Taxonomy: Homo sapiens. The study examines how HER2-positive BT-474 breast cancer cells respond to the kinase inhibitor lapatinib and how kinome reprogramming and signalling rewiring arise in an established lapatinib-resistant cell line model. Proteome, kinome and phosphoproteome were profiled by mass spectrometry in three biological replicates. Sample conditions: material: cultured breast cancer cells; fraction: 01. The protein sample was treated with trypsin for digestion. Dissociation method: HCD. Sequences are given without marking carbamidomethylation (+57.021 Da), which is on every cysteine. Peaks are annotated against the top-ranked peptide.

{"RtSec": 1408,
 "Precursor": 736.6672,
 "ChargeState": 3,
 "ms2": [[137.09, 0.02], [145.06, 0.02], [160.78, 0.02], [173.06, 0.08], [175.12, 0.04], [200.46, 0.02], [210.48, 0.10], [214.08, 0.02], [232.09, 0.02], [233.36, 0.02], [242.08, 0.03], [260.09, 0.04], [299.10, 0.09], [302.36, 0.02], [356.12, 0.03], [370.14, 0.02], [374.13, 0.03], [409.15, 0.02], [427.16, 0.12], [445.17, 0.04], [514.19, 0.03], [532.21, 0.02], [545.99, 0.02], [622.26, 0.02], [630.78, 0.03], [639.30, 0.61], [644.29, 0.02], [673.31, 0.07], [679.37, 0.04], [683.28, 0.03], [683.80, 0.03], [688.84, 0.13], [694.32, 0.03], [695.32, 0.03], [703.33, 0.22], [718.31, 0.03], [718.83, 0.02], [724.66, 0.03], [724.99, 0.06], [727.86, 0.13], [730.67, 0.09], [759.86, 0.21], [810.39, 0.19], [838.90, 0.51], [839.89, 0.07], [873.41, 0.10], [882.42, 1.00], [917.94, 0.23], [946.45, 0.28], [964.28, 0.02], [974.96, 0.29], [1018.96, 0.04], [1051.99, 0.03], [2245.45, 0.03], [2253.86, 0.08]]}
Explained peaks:
a2: 145.06
b2: 173.06
y1: 175.12
a3: 232.09
b3-H2O: 242.08
b3: 260.09
b4-H2O: 299.10
b5-H2O: 356.12
b5: 374.13
b6-H2O: 427.16
b6: 445.17
b7-H2O: 514.19
b7: 532.21
y13-NH3++: 630.78
y13++: 639.30
y14-H2O++: 694.32
y14++: 703.33
precursor-H2O+++: 730.67
y15++: 759.86
y16++: 810.39
y17++: 838.90
y18-H2O++: 873.41
y18++: 882.42
y19++: 917.94
y20++: 946.45
y21++: 974.96
Possible sequences:
  DGSGGASGTLQPSSGGGSSNSRER 0.90
Modified residues: none
Molecular formula: C83H138N32O39
Theoretical neutral mass: 2206.9799 Da
Intensity explained: 79%
Bond coverage: 11 of 23
From protein: Cyclin-dependent kinase 12 (CDK12, Q9NYV4)
Location: 12-35
Species: Homo sapiens
Order not fixed by the main ion series: D1-G2, P12-E23